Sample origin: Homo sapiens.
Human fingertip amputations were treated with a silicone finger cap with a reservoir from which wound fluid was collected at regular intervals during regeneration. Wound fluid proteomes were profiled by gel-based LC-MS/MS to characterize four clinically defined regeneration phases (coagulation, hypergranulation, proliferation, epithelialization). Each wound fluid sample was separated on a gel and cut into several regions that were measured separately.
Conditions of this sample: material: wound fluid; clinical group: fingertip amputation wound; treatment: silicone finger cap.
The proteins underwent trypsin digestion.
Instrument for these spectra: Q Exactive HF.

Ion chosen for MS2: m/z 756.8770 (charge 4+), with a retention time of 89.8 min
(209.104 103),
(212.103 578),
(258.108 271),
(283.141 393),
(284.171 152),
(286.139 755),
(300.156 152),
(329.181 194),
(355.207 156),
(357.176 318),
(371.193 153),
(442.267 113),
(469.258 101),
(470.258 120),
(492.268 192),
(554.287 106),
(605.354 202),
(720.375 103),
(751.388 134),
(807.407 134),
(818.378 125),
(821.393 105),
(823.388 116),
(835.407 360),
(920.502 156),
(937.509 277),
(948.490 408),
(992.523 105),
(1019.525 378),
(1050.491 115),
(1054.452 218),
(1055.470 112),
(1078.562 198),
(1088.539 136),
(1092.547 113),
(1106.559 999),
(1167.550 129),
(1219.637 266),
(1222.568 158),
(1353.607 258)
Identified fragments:
y2 284.171
y3 355.207
y4 492.268
y5 605.354
y6 720.375
y7 835.407
y8 948.490
y9 1019.525
y10 1106.559
y11 1219.637
y14++ 751.388
b3 286.139
b4 357.176
b5 470.258
y7-NH3 818.378
y10-H2O 1088.539
a4 329.181
a5 442.267
internal AH 209.104
internal PN 212.103
internal ADA 258.108
internal PNA 283.141
internal DAL 300.156
internal ADAL 371.193
Matches:
* VADALTNAVAHVDDMPNALSALS[Formyl]DLHAHK [90%]
Molecular formula: C129H206N38O44S
Theoretical neutral mass: 3023.4771 Da
Precursor mass error: +0.6 ppm
Cleavages seen: 14 of 28
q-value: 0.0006
Neutral mass: 3023.479 Da
Stretches of unproven order: V1-D3, T6-M15, P16-A18, H28-K29